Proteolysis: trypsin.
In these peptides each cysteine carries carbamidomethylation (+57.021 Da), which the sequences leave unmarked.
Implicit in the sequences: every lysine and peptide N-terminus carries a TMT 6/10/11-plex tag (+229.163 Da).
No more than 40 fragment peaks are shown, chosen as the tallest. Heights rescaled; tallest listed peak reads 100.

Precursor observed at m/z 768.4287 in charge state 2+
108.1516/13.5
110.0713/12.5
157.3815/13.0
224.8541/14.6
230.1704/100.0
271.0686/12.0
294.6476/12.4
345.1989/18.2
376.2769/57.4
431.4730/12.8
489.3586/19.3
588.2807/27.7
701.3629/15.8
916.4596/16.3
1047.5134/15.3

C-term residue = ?
Lysine, i.e. K.

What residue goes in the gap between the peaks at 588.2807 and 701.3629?
For a gap of 113.0822, the match is leucine or isoleucine (L/I), with residue mass 113.0841.

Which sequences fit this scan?
DAGDLSQMIK - firm, 99%

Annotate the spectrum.
230.1704 is cleaved tag | 345.1989 is b1 | 376.2769 is y1 | 489.3586 is y2 | 588.2807 is b4 | 701.3629 is b5 | 916.4596 is b7 | 1047.5134 is b8

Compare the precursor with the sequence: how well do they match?
The deviation from the calculated m/z of 768.4288 is -0.1 ppm.

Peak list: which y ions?
y1 and y2.